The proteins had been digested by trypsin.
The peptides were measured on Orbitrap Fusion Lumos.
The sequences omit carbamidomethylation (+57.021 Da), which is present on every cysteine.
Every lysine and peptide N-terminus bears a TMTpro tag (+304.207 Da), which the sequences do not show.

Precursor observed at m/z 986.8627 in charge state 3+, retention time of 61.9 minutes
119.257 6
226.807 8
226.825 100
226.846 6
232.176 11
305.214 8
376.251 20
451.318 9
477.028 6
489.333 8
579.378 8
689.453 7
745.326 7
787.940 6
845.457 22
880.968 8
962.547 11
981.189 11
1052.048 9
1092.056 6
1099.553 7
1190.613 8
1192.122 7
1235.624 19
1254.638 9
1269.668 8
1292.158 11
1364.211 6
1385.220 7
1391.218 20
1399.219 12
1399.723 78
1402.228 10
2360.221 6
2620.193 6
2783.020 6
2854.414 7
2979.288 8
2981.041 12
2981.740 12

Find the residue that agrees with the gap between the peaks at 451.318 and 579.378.
Gap of 128.060 observed, consistent with residue mass 128.059 for glutamine (Q).

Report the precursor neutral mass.
From (m/z − 1.00728) × 3 we get 2957.566 Da.

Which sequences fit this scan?
* AISLSGEAQSGRIDAVNEYNQK, high

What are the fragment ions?
305.214 whole tag; 376.251 b(1); 451.318 y(1); 489.333 b(2); 579.378 y(2); 689.453 b(4); 787.940 b(13)^2; 845.457 b(14)^2; 880.968 b(15)^2; 962.547 b(7); 981.189 precursor-NH3^3; 1052.048 b(18)^2; 1092.056 y(17)^2; 1099.553 y(6); 1190.613 b(20)^2; 1192.122 y(19)^2; 1235.624 y(20)^2; 1254.638 b(21)^2; 1269.668 y(8); 1292.158 y(21)^2

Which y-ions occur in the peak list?
y1, y2, y6, y8, y17, y19, y20 and y21.

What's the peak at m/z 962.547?
Peak m/z 962.547 -> b(7): the first 7 residues (AISLSGE), charge 1+.